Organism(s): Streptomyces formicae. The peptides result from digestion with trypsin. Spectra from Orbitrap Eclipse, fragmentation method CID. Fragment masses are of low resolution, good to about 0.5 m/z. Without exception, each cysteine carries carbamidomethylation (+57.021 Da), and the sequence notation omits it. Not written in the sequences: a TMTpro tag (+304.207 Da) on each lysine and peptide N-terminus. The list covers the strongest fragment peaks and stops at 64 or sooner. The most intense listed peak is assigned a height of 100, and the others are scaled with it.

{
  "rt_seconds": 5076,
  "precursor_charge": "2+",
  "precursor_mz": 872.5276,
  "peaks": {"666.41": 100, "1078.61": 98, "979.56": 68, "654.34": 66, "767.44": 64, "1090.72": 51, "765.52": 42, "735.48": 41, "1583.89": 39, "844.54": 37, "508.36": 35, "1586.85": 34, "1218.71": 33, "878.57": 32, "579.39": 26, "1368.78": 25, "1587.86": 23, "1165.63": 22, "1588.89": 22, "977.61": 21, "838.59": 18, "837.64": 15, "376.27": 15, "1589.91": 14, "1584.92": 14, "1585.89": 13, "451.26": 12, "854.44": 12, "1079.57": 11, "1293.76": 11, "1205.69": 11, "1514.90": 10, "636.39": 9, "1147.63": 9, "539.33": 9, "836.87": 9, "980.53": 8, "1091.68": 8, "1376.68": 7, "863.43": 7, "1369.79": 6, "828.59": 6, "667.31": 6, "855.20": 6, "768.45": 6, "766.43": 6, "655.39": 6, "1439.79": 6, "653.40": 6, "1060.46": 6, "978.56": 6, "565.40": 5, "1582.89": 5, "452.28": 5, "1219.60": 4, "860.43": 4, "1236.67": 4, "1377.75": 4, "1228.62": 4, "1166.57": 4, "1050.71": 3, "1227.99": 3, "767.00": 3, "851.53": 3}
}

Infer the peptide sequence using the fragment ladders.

With m/z 872.5276 and charge 2+, the precursor has a neutral mass of 1743.041 Da.

For the y series, read from the C-terminus and start from water plus a proton (19.018):
y1 451.26: +432.24 = K(+304.21)
y2 508.36: +57.10 = G
y3 579.39: +71.03 = A
y4 666.41: +87.02 = S
y5 765.52: +99.11 = V
y6 878.57: +113.05 = L/I
y7 977.61: +99.04 = V
y8 1090.72: +113.11 = L/I
y9 1205.69: +114.97 = D
y10 1368.78: +163.09 = Y
How far from the last y ion to MH+? 375.27 = A with the terminal +304.21

b series read N-terminus first; origin at a proton (1.007):
b1 376.27: +375.26 = A with the terminal +304.21
b2 539.33: +163.06 = Y
b3 654.34: +115.01 = D
b4 767.44: +113.10 = L/I
b6 979.56: +212.12 = a mass that would fit D + P, or L/I + V
b7 1078.61: +99.05 = V
b8 1165.63: +87.02 = S
b9 1236.67: +71.04 = A
b10 1293.76: +57.09 = G
Step from the last b ion to MH+ less water: 432.28 = K(+304.21)

The spectrum is assigned to AYDLVLVSAGK, calculated mass 1743.043 Da. Caveat: nothing in these steps tells L from I.

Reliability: 99%
Assignments:
  376.27 b1
  451.26 y1
  452.28 y1 iso1
  508.36 y2
  539.33 b2
  579.39 y3
  636.39 b3-H2O
  654.34 b3
  655.39 b3 iso1
  666.41 y4
  667.31 y4 iso1
  765.52 y5
  766.43 y5 iso1
  767.44 b4
  768.45 b4 iso1
  860.43 y6-H2O
  863.43 prec-H2O++
  878.57 y6
  977.61 y7
  978.56 y7 iso1
  979.56 b6
  980.53 b6 iso1
  1050.71 a7
  1078.61 b7
  1079.57 b7 iso1
  1090.72 y8
  1091.68 y8 iso1
  1147.63 b8-H2O
  1165.63 b8
  1166.57 b8 iso1
  1205.69 y9
  1218.71 b9-H2O
  1219.60 b9-H2O iso1
  1236.67 b9
  1293.76 b10
  1368.78 y10
  1369.79 y10 iso1